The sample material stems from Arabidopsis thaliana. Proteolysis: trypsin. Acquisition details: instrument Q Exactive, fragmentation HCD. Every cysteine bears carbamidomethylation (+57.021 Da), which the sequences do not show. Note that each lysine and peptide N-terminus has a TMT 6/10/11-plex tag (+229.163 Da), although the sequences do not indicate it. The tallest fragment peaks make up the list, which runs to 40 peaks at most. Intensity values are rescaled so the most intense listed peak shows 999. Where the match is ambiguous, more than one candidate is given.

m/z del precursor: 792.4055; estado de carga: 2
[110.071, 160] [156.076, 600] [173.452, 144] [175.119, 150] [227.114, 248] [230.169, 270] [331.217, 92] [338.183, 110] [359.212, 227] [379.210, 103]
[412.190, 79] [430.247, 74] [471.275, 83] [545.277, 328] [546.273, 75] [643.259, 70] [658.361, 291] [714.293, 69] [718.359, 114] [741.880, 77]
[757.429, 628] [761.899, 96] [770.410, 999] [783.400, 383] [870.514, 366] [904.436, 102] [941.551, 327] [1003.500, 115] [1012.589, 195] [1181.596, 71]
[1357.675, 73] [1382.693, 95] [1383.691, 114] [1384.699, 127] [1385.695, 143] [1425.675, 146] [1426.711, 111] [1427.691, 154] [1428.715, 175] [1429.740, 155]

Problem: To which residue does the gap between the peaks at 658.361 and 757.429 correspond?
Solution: Observed 99.068, residue mass 99.068, matched to valine (V).

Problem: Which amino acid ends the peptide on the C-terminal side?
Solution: Residue: histidine (H).

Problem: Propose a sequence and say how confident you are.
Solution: EADIVIAACGQAH
Match confidence: near certain

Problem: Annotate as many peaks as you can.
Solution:
b5 757.429
y1 156.076
prec-H2O²⁺ 783.400
b6 870.514
b3 545.277
b7 941.551
b4 658.361
whole tag 230.169
y2 227.114
b1 359.212
b8 1012.589
b12 1428.715
Imm-H 110.071
a1 331.217
y4 412.190
b2 430.247
y6 643.259
y7 714.293

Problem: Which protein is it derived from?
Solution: Bifunctional protein FolD 2 (FOLD2, Q9LHH7), residues 210 to 222; number of other genes with the same peptide: 1.

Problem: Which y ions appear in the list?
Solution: y1, y2, y4, y6 and y7.